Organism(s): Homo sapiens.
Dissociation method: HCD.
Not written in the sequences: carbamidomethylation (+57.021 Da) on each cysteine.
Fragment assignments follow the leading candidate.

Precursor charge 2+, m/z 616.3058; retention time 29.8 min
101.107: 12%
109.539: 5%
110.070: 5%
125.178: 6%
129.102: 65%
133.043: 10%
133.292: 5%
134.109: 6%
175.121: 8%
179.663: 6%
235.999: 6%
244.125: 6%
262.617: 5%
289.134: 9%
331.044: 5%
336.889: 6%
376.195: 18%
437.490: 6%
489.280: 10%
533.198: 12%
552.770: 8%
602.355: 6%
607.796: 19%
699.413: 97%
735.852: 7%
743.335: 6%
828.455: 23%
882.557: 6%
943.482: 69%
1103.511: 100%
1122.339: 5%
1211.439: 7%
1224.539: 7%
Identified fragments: y(1) 175.121; y(3) 376.195; y(4) 489.280; y(5) 602.355; y(6) 699.413; y(7) 828.455; y(8) 943.482; y(9) 1103.511; b(2) 289.134; b(4) 533.198; b(6) 743.335; a(1) 101.107; precursor-NH3(2+) 607.796; imm C(cam) 133.043
Plausible peptides: {"KCDEPILSNR": "99%"}
Mass error: -4.6 ppm
Share of listed intensity explained: 70%
Bond coverage: 8 of 9
Species: Homo sapiens
Neutral mass: 1230.597 Da